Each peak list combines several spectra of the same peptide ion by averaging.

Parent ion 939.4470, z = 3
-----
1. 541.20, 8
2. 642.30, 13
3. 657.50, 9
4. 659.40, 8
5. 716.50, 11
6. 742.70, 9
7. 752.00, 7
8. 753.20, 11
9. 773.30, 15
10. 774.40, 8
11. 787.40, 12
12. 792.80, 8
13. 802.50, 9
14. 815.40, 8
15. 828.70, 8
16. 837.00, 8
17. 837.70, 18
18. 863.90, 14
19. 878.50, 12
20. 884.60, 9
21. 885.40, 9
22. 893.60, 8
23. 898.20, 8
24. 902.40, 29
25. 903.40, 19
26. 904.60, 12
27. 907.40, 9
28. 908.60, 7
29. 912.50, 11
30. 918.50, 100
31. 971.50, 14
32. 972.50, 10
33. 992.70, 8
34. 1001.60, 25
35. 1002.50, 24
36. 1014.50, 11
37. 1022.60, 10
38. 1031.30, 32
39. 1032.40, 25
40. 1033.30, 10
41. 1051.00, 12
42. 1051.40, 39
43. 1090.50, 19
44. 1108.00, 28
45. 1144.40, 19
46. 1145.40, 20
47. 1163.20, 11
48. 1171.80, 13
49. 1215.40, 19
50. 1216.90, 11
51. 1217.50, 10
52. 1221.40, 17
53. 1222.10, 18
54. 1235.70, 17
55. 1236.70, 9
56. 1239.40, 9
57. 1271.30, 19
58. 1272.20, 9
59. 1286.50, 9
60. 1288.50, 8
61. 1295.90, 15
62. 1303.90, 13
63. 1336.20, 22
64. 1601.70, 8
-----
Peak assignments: 1051.40 (y19^2) | 1031.30 (y9) | 902.40 (y8) | 1108.00 (y20^2) | 1001.60 (y18^2) | 1032.40 (y9 M+1) | 903.40 (y8 M+1) | 1271.30 (b23^2) | 1144.40 (y10) | 1215.40 (y11) | 1235.70 (b22^2) | 773.30 (y7) | 971.50 (b8) | 642.30 (y6) | 1171.80 (y21^2) | 787.40 (a7) | 1022.60 (b18^2) | 972.50 (b8 M+1) | 1286.50 (y12) | 893.60 (b16^2) | 774.40 (y7 M+1) | 541.20 (y5) | 837.00 (b15^2) | 815.40 (b7) | 1601.70 (b14)
Putative IDs:
- VEM(ox)VQIVRPEDSMAALEEMTGHAEK (very high, 99%)
Formula: C117H194N32O42S3
Taxon: Escherichia coli

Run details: The sample analysed here came from Escherichia coli. The fragmentation method was CID. The fragment scans are low resolution (about ±0.5 m/z).